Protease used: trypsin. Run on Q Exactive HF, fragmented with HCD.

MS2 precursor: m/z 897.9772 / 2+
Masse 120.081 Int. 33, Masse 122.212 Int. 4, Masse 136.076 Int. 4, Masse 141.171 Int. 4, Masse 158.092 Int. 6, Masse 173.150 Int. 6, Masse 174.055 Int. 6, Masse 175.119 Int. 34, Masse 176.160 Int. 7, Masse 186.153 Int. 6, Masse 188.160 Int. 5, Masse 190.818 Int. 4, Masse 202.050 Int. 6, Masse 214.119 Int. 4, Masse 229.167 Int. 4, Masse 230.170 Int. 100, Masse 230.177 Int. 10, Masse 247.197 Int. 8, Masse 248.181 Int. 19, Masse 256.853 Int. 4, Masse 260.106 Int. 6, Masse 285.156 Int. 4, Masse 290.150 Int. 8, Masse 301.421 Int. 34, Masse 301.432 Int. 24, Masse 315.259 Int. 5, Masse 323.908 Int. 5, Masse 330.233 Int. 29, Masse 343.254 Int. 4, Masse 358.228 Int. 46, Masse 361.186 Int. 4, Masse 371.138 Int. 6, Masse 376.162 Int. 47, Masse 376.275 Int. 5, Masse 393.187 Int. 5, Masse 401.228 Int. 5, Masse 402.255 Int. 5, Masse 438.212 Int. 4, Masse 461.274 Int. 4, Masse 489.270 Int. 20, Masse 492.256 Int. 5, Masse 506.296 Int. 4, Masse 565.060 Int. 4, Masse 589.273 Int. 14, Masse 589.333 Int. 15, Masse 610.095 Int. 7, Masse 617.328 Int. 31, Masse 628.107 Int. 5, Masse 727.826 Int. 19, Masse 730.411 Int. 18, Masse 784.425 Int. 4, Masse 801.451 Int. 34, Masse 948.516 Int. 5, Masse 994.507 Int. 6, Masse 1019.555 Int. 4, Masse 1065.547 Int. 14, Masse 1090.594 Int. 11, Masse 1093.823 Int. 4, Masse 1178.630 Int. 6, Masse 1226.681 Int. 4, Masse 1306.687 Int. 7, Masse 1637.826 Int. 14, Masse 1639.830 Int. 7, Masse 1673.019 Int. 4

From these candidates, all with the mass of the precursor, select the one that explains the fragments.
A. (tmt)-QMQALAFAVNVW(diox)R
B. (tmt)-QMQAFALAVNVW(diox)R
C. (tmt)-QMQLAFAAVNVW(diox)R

(C)
Matched b and y ions: 12 for A, 10 for B and 15 for C.

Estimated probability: 90%
Peak assignments: 120.081 -> immonium F | 158.092 -> y_1-NH3 | 175.119 -> y_1 | 214.119 -> int VN | 230.170 -> whole tag | 260.106 -> int MQ | 285.156 -> int AVN | 290.150 -> int AFA | 330.233 -> a_1 | 358.228 -> b_1 | 361.186 -> int AFAA | 376.162 -> y_2-NH3 | 393.187 -> y_2 | 461.274 -> a_2 | 489.270 -> b_2 | 492.256 -> y_3 | 589.273 -> y_4-NH3 | 589.333 -> a_3 | 617.328 -> b_3 | 730.411 -> b_4 | 784.425 -> b_5-NH3 | 801.451 -> b_5 | 948.516 -> b_6 | 994.507 -> y_8 | 1019.555 -> b_7 | 1065.547 -> y_9 | 1090.594 -> b_8 | 1178.630 -> y_10 | 1306.687 -> y_11